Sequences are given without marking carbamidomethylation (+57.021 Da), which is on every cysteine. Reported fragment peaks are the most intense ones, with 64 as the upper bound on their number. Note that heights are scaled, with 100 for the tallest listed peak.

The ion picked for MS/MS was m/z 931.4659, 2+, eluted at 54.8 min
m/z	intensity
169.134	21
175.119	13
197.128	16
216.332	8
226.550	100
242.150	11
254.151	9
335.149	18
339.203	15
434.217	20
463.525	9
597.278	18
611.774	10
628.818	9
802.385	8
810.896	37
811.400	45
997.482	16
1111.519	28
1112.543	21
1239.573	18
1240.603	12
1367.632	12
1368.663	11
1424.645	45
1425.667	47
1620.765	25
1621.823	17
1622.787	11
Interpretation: GALPVGQQNGETLYVCR
Match probability: 99%
Modifications: only the fixed ones; Precursor mass error: +1.1 ppm; Backbone bonds with an ion: 12 of 16; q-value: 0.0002; Protein: Chitin-binding type-3 domain-containing protein (FOMPIDRAFT_159093, S8EQV6); Observed mass: 1860.917 Da; Order not shown by the fragments: G1-L3, G10-E11, T12-L13
Fragment assignments: {"int(PV-CO)": 169.134, "y1": 175.119, "int(PV)": 197.128, "b3": 242.150, "int(PVG)": 254.151, "y2": 335.149, "b4": 339.203, "y3": 434.217, "y4": 597.278, "y10-NH3^2+": 611.774, "y14-NH3^2+": 802.385, "y14^2+": 810.896, "y6": 811.400, "y8": 997.482, "y9": 1111.519, "y10": 1239.573, "y11": 1367.632, "y12": 1424.645, "y14": 1620.765}

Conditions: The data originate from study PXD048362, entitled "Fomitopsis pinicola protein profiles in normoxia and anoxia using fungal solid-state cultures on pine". The sample was prepared from Fomitopsis pinicola. The protease here was trypsin. Measurements were performed with Orbitrap Exploris 480 as the instrument.